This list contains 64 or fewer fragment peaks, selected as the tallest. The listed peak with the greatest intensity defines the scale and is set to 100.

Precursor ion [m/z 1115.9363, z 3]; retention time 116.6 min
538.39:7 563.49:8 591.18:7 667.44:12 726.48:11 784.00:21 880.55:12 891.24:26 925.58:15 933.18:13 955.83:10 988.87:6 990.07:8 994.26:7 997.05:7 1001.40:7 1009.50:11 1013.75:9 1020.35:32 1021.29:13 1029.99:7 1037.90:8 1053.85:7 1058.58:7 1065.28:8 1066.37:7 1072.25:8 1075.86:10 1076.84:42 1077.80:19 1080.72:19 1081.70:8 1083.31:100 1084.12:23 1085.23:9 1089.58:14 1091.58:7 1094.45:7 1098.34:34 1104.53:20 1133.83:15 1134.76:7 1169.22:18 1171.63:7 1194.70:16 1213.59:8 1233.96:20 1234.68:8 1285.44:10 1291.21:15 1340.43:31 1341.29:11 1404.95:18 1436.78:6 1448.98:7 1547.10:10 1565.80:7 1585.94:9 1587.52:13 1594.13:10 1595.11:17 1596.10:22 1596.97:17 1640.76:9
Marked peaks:
538.39	y(2)
667.44	y(3)
726.48	b(7)++
880.55	y(5)
891.24	b(10)++
955.83	b(11)++
1009.50	y(6)
1020.35	b(12)++
1076.84	b(13)++
1080.72	y(7)
1081.70	y(7) isotope
1133.83	b(14)++
1169.22	b(15)++
1194.70	y(8)
1233.96	b(16)++
1285.44	y(17)++
1340.43	b(18)++
1404.95	b(19)++
1436.78	y(10)
1565.80	y(11)
Leading candidate: (tmtpro)-TEELK(tmtpro)LEDVDEEINAENVESK(tmtpro) (very strong, 99%)
Formula: C125[13C]21H240N28[15N]6O53; Explained intensity: 36%; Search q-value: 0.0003; Species: Homo sapiens; Order taken from the database: T1-L4, K5-E7, D8-D10, N17-V18, S20-K21

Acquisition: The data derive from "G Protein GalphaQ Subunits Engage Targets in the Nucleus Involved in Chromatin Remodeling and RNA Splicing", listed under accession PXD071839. The specimen is from Homo sapiens. Proteolysis was carried out with trypsin. Which instrument and fragmentation? Orbitrap Fusion and CID. Fragment m/z values are accurate only to about 0.5.